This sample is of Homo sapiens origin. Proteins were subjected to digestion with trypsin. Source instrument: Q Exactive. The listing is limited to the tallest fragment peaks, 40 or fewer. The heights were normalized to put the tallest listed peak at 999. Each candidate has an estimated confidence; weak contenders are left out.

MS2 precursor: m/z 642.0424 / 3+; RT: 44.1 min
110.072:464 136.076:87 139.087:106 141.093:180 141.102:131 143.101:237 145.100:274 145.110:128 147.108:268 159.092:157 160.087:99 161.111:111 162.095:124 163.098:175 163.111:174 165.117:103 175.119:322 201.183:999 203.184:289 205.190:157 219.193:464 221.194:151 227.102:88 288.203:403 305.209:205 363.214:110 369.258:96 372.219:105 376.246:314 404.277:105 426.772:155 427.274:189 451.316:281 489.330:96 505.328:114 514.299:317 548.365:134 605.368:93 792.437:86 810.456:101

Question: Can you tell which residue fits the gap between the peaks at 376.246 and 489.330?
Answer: Subtraction gives 113.084, which matches the residue mass of leucine or isoleucine (L/I) (113.084).

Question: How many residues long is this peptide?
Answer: A total of 11 residues.

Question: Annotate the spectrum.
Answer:
159.09	imm W
175.12	y1
288.20	y2
305.21	cleaved tag
376.25	b1
489.33	b2
514.30	y4
548.37	a3
792.44	b5
810.46	b9-NH3++

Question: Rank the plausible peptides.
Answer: (+304.21)-ALSSEWK(+304.21)PEIR
Probability: 0.99